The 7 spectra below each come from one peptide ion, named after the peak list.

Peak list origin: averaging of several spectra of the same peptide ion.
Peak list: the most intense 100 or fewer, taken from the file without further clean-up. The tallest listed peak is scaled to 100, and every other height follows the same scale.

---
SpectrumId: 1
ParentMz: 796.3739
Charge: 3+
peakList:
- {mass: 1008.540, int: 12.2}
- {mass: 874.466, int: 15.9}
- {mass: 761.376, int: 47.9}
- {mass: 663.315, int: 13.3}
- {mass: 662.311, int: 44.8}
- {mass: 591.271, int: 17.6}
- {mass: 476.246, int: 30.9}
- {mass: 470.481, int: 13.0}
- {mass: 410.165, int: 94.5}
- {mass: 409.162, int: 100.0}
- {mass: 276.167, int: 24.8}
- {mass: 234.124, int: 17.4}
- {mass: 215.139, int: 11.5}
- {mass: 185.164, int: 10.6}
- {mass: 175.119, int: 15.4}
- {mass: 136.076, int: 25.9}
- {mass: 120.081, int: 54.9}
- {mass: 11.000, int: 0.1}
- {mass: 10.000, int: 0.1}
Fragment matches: 120.081 [imm F] | 136.076 [imm Y] | 175.119 [y_1] | 234.124 [a_2] | 276.167 [y_2] | 476.246 [y_4] | 591.271 [y_5] | 662.311 [y_6] | 663.315 [y_6 M+1] | 761.376 [y_7] | 874.466 [y_8]
Top hit: NFGYEEMLSELEAIVADAETR (90%)

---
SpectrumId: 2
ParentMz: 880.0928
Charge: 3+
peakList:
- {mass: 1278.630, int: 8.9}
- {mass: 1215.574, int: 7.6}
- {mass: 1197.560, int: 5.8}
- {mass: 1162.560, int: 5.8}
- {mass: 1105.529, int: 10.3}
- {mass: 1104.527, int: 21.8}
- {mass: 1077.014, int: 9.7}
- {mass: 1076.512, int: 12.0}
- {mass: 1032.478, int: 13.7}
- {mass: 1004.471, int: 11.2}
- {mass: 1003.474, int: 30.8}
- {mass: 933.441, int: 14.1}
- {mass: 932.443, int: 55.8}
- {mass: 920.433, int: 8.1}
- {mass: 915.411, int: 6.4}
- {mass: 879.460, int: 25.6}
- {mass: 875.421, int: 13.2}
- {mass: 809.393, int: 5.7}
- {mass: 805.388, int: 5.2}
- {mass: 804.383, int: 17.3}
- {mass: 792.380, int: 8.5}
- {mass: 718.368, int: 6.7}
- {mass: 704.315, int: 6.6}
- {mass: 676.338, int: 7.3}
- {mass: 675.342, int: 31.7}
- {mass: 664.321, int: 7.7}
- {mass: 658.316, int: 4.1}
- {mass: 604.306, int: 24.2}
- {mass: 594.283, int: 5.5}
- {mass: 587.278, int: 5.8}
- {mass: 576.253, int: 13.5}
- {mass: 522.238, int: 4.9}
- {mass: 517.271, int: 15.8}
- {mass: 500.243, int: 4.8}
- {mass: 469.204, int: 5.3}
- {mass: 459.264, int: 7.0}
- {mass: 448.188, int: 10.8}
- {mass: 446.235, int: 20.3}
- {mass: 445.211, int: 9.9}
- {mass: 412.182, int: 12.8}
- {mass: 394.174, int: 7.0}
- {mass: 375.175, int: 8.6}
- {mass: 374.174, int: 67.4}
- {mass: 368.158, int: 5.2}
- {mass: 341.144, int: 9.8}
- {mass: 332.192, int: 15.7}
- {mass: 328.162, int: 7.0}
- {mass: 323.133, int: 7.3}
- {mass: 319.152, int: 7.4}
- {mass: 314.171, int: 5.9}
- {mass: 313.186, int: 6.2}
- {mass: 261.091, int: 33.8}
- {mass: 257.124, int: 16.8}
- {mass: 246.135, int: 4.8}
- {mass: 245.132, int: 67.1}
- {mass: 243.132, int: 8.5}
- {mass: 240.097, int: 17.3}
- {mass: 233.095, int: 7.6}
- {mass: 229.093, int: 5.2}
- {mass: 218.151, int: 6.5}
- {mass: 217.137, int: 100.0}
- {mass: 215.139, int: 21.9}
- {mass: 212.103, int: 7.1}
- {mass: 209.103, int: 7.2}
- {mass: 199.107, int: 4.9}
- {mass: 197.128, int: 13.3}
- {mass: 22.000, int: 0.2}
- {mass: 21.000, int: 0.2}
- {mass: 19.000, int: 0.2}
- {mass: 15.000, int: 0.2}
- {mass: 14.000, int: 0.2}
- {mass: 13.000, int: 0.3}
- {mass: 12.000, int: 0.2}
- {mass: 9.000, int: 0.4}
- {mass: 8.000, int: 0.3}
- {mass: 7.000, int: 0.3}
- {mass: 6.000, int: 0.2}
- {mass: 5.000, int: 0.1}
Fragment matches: 209.103 [int. HA] | 215.139 [int. EI-CO] | 217.137 [a_2] | 218.151 [y_2] | 229.093 [int. NN] | 233.095 [int. ME-CO] | 243.132 [int. EI] | 245.132 [b_2] | 246.135 [b_2 M+1] | 257.124 [int. QQ] | 261.091 [int. ME] | 313.186 [int. IAQ] | 314.171 [int. EIA] | 328.162 [int. AQQ] | 332.192 [y_3] | 374.174 [b_3] | 375.175 [b_3 M+1] | 445.211 [int. MEIA] | 446.235 [y_4] | 500.243 [y_5-NH3] | 517.271 [y_5] | 522.238 [int. QQQH] | 587.278 [y_6-NH3] | 604.306 [y_6] | 658.316 [y_7-NH3] | 675.342 [y_7] | 676.338 [y_7 M+1] | 804.383 [y_8] | 805.388 [y_8 M+1] | 809.393 [b_14-H2O++] | 875.421 [y_9] | 915.411 [y_10-NH3] | 932.443 [y_10] | 933.441 [y_10 M+1] | 1003.474 [y_11] | 1004.471 [y_11 M+1] | 1032.478 [y_20-NH3++] | 1076.512 [y_21++] | 1077.014 [y_21++ M+1] | 1104.527 [y_12] | 1105.529 [y_12 M+1] | 1197.560 [y_23++] | 1278.630 [b_11]
Top hit: LMEIAQQQHAQQQTAGAD(me)ASANNAK (99%)

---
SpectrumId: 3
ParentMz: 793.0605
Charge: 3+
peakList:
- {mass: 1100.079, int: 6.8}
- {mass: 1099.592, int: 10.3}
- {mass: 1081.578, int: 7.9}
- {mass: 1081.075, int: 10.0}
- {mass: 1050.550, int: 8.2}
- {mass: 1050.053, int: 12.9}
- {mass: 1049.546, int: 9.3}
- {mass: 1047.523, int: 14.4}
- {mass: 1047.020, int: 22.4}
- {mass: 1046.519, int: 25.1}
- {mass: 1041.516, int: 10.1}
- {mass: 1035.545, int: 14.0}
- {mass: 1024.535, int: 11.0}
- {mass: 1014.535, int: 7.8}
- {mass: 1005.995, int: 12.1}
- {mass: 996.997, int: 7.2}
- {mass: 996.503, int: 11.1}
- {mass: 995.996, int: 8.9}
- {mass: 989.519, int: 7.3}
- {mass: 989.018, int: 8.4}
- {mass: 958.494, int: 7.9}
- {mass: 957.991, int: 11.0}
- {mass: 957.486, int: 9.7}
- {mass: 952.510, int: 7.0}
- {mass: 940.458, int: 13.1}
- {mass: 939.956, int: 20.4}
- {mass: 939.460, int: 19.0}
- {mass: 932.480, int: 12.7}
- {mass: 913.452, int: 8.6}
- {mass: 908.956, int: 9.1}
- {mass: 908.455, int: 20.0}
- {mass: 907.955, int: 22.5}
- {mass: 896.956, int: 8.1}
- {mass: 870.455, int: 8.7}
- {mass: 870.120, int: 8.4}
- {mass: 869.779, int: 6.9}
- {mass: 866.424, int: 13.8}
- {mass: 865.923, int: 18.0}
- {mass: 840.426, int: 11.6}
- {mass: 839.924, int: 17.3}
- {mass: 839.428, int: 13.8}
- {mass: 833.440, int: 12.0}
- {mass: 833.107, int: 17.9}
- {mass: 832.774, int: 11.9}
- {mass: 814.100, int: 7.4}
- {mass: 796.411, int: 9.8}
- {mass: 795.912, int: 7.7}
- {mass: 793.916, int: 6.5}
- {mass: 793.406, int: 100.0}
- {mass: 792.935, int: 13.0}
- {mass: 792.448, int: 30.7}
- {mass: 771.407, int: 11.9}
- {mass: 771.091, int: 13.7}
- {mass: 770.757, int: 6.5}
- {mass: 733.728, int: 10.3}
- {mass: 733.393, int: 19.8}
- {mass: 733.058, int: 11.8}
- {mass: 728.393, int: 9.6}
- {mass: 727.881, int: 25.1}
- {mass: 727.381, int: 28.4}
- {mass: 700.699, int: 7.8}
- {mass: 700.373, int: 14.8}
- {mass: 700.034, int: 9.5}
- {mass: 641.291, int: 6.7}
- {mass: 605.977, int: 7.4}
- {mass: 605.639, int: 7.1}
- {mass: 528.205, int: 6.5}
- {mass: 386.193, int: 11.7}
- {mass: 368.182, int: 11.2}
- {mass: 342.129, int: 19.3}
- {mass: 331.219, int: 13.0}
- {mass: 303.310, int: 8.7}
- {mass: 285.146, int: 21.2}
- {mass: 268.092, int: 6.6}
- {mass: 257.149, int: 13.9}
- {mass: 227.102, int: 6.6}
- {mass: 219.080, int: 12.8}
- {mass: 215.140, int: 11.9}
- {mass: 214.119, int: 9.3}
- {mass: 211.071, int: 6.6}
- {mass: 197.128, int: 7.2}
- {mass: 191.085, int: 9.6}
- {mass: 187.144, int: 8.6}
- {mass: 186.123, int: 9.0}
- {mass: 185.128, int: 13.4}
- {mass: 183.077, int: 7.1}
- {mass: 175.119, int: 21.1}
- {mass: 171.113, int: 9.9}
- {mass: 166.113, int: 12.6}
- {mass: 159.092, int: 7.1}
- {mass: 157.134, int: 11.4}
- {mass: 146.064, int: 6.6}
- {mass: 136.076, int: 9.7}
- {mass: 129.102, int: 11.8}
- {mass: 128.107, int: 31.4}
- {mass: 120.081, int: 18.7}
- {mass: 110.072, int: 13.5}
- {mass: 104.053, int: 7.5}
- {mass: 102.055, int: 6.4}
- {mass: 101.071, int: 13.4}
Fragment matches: 102.055 [imm E] | 110.072 [imm H] | 120.081 [imm F] | 129.102 [a_1] | 136.076 [imm Y] | 175.119 [y_1] | 186.123 [y_3-H2O++] | 865.923 [y_15++] | 866.424 [y_15++ M+1] | 939.460 [y_16++] | 939.956 [y_16++ M+1] | 940.458 [y_16++ M+2] | 995.996 [y_17++] | 996.503 [y_17++ M+1] | 996.997 [y_17++ M+2] | 1035.545 [y_9] | 1046.519 [y_18++] | 1047.020 [y_18++ M+1] | 1047.523 [y_18++ M+2]
Top hit: (carb)-IETLFTNDLDHGPYISETLR (90%)

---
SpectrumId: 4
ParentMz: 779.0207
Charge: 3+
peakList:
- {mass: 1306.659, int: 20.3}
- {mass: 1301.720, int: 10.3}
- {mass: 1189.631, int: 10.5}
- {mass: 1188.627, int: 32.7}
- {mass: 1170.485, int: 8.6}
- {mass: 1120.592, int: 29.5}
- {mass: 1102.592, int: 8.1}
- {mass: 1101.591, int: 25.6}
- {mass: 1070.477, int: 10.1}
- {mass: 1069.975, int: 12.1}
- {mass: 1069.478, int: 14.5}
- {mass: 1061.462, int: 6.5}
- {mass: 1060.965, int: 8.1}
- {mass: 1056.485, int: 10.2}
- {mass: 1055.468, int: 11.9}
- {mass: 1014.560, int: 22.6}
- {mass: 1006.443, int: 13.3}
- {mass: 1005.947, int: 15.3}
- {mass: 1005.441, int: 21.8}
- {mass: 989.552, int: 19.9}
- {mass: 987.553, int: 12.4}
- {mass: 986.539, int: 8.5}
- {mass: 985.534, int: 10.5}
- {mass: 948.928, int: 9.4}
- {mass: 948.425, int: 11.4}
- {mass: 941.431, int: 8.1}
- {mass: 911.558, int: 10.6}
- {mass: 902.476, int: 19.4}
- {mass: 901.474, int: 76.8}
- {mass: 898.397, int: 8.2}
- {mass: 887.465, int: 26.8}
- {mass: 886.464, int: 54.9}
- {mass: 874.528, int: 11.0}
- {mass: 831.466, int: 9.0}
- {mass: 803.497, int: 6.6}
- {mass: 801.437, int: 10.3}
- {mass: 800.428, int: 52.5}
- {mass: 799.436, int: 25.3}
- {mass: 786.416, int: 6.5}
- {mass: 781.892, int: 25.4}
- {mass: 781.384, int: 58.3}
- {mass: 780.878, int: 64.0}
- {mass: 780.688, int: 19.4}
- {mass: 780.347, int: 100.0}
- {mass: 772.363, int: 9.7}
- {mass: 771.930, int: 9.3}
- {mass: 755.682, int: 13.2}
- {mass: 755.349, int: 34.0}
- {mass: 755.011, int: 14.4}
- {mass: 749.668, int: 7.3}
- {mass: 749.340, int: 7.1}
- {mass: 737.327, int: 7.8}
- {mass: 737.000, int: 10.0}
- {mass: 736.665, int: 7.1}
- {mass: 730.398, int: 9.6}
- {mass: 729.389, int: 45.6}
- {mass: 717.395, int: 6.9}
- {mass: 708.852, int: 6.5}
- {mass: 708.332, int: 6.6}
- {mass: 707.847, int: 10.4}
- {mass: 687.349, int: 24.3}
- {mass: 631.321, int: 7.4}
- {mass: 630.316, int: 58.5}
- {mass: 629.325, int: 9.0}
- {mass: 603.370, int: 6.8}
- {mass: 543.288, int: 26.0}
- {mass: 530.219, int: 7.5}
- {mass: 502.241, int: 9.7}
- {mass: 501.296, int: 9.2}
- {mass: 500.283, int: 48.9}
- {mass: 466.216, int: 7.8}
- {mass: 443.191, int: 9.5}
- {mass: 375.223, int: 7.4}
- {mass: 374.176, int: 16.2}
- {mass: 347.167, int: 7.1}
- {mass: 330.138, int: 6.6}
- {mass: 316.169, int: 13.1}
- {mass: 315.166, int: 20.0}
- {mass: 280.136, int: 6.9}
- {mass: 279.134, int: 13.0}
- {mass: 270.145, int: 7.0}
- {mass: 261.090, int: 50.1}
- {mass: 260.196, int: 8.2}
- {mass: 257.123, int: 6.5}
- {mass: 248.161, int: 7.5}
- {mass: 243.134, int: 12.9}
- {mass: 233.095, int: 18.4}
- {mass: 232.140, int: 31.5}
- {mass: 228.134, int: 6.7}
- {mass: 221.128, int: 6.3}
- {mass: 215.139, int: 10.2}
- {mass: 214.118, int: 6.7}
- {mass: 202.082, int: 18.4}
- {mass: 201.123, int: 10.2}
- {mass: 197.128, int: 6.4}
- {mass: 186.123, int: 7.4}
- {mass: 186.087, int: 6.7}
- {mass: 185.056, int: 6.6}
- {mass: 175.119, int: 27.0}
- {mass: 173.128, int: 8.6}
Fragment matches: 175.119 [y_1] | 185.056 [b_2-NH3] | 202.082 [b_2] | 315.166 [y_5++] | 330.138 [b_3] | 500.283 [y_4] | 629.325 [y_5] | 799.436 [y_7] | 886.464 [y_8] | 887.465 [y_8 M+1] | 985.534 [y_9] | 986.539 [y_9 M+1]
Top hit: SNQNTCINQM(ox)PCVSLGEPVER (90%)

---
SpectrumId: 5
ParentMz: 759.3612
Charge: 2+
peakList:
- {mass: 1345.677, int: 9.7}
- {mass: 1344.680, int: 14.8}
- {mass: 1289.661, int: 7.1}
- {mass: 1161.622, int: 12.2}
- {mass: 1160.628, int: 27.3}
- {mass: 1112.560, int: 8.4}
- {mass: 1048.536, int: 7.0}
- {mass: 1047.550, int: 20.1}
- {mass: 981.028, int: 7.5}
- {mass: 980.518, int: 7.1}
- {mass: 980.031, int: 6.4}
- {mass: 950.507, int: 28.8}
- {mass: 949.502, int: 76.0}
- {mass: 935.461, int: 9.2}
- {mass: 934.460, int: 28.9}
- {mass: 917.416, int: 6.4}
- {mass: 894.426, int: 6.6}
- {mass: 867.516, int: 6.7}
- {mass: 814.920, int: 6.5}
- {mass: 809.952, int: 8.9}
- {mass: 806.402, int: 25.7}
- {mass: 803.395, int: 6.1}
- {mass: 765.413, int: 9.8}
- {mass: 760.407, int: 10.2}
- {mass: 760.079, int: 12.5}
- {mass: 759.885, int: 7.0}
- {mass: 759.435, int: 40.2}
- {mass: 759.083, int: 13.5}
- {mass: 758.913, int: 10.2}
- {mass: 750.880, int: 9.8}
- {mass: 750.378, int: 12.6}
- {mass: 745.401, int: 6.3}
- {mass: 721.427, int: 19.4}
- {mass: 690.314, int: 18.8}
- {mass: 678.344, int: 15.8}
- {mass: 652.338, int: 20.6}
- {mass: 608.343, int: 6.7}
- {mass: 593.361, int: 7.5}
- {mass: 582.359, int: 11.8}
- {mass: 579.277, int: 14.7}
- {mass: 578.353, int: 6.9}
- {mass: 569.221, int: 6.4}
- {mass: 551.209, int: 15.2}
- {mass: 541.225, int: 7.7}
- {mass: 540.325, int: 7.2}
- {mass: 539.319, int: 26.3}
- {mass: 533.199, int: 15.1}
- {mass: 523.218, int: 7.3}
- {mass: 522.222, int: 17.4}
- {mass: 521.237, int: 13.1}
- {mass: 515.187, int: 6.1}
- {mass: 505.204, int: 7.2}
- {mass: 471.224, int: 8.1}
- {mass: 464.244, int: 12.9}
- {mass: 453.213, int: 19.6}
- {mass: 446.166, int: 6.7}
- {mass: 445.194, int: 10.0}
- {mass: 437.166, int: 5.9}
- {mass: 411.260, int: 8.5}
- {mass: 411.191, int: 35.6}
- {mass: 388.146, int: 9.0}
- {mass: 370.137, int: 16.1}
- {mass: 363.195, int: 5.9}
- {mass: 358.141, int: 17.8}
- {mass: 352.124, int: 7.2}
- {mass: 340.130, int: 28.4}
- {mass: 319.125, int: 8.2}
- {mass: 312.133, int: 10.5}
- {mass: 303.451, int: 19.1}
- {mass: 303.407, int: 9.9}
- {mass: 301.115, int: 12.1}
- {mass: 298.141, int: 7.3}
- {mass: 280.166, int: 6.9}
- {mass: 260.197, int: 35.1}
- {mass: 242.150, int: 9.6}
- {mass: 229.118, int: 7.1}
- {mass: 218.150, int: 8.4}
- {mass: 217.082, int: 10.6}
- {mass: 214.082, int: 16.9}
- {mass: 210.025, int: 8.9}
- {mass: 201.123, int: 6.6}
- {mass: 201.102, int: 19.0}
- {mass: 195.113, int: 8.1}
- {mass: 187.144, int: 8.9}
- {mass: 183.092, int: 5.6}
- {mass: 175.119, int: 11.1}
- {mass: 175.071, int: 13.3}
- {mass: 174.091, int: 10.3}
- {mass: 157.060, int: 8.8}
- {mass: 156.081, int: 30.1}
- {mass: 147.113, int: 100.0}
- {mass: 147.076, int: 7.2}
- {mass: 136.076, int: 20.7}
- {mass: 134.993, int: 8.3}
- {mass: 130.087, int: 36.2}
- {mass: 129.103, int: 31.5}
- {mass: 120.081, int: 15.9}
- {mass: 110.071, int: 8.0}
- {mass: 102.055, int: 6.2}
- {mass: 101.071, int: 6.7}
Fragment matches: 101.071 [imm Q] | 129.103 [y_1-H2O] | 130.087 [y_1-NH3] | 136.076 [imm Y] | 147.076 [a_2] | 147.113 [y_1] | 157.060 [b_2-H2O] | 175.071 [b_2] | 214.082 [b_3-H2O] | 260.197 [y_2] | 301.115 [b_4-H2O] | 319.125 [b_4] | 388.146 [b_5-H2O] | 411.191 [y_3] | 411.260 [int. PSLL] | 521.237 [y_4-H2O] | 522.222 [y_4-NH3] | 523.218 [y_4-NH3 M+1] | 539.319 [int. PSLLQ] | 540.325 [int. PSLLQ M+1] | 541.225 [a_6] | 551.209 [b_6-H2O] | 569.221 [b_6] | 652.338 [y_5] | 690.314 [int. PSLLQC(triox)] | 765.413 [y_6] | 949.502 [y_8] | 950.507 [y_8 M+1] | 1112.560 [y_9]
Top hit: SSGSSYPSLLQC(triox)LK (99%)

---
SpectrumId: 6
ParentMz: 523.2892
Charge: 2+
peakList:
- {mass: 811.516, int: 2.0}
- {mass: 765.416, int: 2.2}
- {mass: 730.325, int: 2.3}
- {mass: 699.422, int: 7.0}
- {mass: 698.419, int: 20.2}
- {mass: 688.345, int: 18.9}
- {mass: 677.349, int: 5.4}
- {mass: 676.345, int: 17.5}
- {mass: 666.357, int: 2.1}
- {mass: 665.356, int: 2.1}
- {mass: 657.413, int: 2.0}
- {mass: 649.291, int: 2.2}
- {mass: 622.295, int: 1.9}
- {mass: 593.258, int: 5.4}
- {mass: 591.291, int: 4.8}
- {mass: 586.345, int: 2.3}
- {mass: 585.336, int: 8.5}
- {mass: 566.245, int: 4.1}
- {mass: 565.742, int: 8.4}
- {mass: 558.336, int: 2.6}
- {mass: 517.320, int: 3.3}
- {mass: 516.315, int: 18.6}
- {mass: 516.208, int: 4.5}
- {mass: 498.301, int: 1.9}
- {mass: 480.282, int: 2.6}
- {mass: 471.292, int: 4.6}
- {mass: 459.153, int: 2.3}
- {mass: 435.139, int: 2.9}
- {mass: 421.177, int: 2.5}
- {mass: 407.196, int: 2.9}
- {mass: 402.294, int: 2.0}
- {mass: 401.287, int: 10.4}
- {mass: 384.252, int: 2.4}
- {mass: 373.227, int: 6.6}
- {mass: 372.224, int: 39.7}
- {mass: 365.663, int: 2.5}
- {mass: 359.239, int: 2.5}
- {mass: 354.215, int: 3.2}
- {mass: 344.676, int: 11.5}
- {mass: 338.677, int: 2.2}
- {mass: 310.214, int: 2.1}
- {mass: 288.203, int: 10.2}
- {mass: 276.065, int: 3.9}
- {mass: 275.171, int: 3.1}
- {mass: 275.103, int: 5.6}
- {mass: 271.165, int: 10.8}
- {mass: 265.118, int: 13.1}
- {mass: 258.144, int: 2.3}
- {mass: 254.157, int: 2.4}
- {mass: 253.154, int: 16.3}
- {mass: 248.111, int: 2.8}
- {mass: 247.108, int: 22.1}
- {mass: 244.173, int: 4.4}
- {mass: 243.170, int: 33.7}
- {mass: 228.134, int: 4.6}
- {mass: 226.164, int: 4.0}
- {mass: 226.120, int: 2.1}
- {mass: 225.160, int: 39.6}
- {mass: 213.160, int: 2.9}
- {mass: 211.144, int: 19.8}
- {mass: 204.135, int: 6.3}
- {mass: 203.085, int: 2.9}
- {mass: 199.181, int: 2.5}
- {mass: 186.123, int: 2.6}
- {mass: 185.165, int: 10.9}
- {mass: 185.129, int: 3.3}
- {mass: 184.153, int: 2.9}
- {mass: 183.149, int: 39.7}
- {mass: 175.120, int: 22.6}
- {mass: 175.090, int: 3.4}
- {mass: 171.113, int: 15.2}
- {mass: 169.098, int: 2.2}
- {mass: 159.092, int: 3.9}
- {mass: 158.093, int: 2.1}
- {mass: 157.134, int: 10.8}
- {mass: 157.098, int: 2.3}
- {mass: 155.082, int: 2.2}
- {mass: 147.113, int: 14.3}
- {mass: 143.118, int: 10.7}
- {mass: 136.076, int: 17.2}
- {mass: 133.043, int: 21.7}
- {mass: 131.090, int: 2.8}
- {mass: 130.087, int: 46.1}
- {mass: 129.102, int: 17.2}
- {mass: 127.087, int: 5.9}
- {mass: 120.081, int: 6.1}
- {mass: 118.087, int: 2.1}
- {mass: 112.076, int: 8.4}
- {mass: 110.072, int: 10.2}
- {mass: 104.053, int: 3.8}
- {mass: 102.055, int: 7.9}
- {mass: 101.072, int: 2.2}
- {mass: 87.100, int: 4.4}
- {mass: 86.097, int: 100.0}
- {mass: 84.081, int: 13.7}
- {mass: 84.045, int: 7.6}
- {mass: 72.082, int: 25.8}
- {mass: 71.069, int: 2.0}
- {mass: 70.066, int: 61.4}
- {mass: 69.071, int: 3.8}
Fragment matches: 70.066 [imm P] | 71.069 [imm P M+1] | 72.082 [imm V] | 84.081 [imm K-NH3] | 86.097 [imm L/I] | 87.100 [imm L/I M+1] | 104.053 [imm M] | 129.102 [y_1-H2O] | 130.087 [y_1-NH3] | 131.090 [y_1-NH3 M+1] | 147.113 [y_1] | 186.123 [y_2-H2O] | 204.135 [y_2] | 226.120 [int. PAG] | 258.144 [y_3-NH3] | 275.171 [y_3] | 354.215 [y_4-H2O] | 372.224 [y_4] | 373.227 [y_4 M+1] | 471.292 [y_5] | 585.336 [y_6] | 586.345 [y_6 M+1] | 698.419 [y_7] | 699.422 [y_7 M+1]
Top hit: M(ox)SLLNVPAGK (99%)

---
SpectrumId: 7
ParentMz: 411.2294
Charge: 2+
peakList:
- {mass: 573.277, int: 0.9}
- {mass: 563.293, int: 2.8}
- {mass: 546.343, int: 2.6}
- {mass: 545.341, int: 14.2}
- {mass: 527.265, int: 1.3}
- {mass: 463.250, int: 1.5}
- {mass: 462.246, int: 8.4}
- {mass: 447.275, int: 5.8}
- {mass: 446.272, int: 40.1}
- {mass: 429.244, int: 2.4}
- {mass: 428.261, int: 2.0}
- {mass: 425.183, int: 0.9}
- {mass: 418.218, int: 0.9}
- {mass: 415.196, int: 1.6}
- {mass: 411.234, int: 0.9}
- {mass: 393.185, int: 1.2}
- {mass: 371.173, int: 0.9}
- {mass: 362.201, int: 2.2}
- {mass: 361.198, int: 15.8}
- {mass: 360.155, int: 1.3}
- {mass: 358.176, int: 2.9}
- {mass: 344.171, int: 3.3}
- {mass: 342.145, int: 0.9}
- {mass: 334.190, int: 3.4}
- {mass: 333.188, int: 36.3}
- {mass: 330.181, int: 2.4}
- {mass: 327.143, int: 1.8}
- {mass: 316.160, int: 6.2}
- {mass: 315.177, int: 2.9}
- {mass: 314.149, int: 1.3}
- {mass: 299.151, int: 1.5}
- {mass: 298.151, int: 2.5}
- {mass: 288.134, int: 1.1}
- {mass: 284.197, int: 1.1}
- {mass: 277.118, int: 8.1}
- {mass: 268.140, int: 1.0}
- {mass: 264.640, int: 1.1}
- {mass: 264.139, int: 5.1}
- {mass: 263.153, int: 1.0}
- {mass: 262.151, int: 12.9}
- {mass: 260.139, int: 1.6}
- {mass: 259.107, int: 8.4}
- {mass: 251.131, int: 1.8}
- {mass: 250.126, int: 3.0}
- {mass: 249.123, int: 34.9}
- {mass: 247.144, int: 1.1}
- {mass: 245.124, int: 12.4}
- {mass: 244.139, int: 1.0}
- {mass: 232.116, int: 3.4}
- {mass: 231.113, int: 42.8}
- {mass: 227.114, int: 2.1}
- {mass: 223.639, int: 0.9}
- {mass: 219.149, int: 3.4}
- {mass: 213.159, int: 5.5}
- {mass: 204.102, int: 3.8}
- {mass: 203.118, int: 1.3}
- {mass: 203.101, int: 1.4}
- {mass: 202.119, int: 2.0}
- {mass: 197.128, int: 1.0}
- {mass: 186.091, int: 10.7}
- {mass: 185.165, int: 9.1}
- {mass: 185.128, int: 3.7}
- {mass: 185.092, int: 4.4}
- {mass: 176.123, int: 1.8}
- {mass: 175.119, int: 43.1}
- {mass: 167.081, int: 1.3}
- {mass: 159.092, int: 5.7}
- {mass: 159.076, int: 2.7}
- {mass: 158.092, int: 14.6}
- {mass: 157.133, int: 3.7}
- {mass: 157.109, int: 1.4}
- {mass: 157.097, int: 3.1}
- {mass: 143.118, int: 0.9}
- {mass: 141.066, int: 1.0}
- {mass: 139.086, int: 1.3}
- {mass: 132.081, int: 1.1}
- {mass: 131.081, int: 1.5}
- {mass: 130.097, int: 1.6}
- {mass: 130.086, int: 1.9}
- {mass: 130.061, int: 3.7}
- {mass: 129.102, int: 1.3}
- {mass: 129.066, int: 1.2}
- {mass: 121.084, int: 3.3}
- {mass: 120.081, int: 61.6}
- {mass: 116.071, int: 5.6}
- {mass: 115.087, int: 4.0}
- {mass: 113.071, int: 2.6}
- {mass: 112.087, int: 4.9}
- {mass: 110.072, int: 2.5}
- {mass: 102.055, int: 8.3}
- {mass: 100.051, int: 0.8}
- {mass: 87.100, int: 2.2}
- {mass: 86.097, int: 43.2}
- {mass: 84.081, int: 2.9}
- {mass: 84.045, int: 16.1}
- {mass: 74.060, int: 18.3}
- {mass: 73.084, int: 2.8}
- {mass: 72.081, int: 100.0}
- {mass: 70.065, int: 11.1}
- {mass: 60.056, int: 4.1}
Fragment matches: 72.081 [imm V] | 73.084 [imm V M+1] | 84.045 [imm E-H2O] | 86.097 [imm L/I] | 87.100 [imm L/I M+1] | 102.055 [a_1] | 112.087 [imm R-NH3] | 120.081 [imm F] | 121.084 [imm F M+1] | 131.081 [int. AS-CO] | 141.066 [int. AS-H2O] | 157.109 [y_1-H2O] | 157.133 [int. LA-CO] | 158.092 [y_1-NH3] | 159.076 [int. AS] | 175.119 [y_1] | 176.123 [y_1 M+1] | 185.128 [int. LA] | 185.165 [int. VL-CO] | 213.159 [int. VL] | 219.149 [int. FV-CO] | 223.639 [y_4++] | 244.139 [y_2-H2O] | 245.124 [y_2-NH3] | 247.144 [int. FV] | 249.123 [a_2] | 250.126 [a_2 M+1] | 259.107 [b_2-H2O] | 262.151 [y_2] | 263.153 [y_2 M+1] | 277.118 [b_2] | 284.197 [int. VLA] | 315.177 [y_3-H2O] | 316.160 [y_3-NH3] | 333.188 [y_3] | 334.190 [y_3 M+1] | 358.176 [b_3-H2O] | 411.234 [precursor++] | 428.261 [y_4-H2O] | 429.244 [y_4-NH3] | 446.272 [y_4] | 447.275 [y_4 M+1] | 545.341 [y_5] | 546.343 [y_5 M+1]
Top hit: EFVLASR (99%)

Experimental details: This sample is of Escherichia coli origin. MS/MS fragmentation: HCD.